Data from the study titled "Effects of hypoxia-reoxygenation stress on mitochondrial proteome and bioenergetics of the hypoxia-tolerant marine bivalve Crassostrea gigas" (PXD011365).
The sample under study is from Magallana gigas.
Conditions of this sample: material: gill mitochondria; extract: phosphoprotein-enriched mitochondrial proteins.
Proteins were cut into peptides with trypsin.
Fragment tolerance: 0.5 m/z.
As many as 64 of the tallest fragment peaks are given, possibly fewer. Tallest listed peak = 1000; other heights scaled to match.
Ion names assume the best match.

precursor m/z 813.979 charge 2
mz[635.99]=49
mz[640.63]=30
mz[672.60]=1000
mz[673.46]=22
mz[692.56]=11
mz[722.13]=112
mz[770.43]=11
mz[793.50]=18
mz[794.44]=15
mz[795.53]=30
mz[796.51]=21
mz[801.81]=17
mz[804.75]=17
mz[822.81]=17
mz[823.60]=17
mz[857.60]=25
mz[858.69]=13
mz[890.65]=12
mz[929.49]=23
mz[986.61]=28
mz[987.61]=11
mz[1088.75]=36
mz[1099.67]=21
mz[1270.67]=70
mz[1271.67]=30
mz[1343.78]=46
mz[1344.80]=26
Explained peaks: {"857.60": "y8", "986.61": "y9", "1099.67": "y10", "1343.78": "y12", "672.60": "y12^2", "722.13": "y13^2", "770.43": "b7", "858.69": "y8+i", "987.61": "y9+i", "1344.80": "y12+i"}
What it could be:
1) IAVPM(ox)IEGLNLSLLK, high
Molecular formula: C74H131N17O21S
Bonds covered: 5 of 14
Measured neutral mass: 1625.943 Da
Order not fixed by the main ion series: I1-A2, P4-M5, G8-K15